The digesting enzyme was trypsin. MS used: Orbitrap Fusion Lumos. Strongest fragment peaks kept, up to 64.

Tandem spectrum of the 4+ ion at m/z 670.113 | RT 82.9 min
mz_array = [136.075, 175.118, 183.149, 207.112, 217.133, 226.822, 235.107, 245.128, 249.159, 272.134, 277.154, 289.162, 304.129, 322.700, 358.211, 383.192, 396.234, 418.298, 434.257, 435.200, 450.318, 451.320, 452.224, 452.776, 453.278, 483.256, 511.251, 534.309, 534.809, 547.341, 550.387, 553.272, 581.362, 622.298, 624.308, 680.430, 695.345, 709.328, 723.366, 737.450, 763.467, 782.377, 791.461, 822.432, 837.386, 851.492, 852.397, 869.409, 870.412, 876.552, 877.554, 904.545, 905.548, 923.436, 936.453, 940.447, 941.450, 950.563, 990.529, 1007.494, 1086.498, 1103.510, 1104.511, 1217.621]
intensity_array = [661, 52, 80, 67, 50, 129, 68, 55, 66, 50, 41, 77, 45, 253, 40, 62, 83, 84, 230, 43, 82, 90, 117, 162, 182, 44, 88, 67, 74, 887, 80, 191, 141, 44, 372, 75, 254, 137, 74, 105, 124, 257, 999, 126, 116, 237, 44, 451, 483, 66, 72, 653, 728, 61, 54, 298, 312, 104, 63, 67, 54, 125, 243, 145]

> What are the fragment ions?
175.118 y(1) +R, 622.298 y(5), 709.328 y(6) +S, 837.386 y(7) +Q, 936.453 y(8) +V, 1007.494 y(9) +A, 1217.621 y(11) +PI, 418.298 b(1) +[+304.2071]-I, 581.362 b(2) +Y, 680.430 b(3) +V, 737.450 b(4) +G, 851.492 b(5) +N, 950.563 b(6) +V, 136.075 imm. Y

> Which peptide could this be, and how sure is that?
[+304.2071]-IYVGNVPIGDGAPIAVQSMTNTR - 95%
Probable co-eluting peptide: [+304.2071]-EIPFLYASSAATYGGR, charge 3, m/z 669.69; its peaks: 289.162 y(3), 452.224 y(4), 547.341 b(2), 553.272 y(5), 624.308 y(6), 695.345 y(7), 782.377 y(8), 791.461 b(4), 869.409 y(9), 904.545 b(5), 940.447 y(10), 1103.510 y(11)